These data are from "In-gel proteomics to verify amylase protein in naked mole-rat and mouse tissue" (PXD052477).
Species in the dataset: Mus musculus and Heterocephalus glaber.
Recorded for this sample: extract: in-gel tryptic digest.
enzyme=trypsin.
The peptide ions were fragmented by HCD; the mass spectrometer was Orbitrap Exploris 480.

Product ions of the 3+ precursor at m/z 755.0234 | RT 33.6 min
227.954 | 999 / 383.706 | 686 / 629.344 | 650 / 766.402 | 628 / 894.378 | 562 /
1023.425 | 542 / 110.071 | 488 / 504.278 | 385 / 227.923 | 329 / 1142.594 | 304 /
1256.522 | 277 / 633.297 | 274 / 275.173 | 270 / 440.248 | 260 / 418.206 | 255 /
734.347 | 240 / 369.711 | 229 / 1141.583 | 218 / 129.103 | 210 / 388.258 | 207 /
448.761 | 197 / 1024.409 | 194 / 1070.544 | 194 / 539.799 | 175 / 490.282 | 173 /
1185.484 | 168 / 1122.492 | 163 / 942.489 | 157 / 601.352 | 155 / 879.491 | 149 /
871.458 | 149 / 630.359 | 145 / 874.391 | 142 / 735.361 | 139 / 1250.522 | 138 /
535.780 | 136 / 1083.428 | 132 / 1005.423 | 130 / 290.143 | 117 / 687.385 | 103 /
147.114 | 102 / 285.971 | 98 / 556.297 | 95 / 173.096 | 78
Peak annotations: 290.143 y2, 418.206 y4, 633.297 y6, 734.347 y7, 894.378 y8, 1023.425 y9, 1122.492 y10, 871.458 b9, 942.489 b10, 1070.544 b12, 535.780 b12²⁺, 1141.583 b13, 1005.423 y9-H2O, 369.711 b8-H2O²⁺, 1142.594 b13+i
What it could be: {"KVEGAALSN[Deamidated]AAGAVEC[Carbamidomethyl]TSQAGDR": "90%"}
Modified residues: deamidation on N9 and carbamidomethylation on C16
Elemental formula: C90H151N29O37S
Calculated mass: 2262.0546 Da
Precursor mass error: -2.8 ppm
Share of listed intensity explained: 32%
Bonds covered: 10 of 22
Precursor neutral mass: 2262.048 Da